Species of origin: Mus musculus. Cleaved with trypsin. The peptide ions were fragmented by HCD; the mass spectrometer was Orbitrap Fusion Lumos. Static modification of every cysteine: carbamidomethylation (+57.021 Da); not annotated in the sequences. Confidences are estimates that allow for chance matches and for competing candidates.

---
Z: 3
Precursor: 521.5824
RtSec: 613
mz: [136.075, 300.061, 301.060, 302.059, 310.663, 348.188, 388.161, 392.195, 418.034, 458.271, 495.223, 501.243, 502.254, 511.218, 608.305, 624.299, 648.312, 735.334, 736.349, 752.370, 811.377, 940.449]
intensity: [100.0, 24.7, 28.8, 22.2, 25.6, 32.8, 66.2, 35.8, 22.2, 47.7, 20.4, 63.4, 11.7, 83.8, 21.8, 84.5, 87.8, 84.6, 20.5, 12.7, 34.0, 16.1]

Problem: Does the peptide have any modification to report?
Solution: Yes, namely dioxidation on M9.

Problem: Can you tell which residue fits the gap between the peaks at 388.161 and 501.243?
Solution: The match is leucine or isoleucine (L/I): gap 113.082, residue mass 113.084.

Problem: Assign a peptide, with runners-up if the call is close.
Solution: SYHIFYQIM[Dioxidation]SNK
Probability correct: 0.90

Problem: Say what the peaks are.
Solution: 136.08 [imm Y]; 348.19 [y3]; 388.16 [b3]; 501.24 [b4]; 511.22 [y4]; 624.30 [y5]; 648.31 [b5]; 735.33 [y6-NH3]; 752.37 [y6]; 811.38 [b6]

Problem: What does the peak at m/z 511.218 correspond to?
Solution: Assignment for m/z 511.218: y4, i.e. the last 4 residues (MSNK), charge 1+.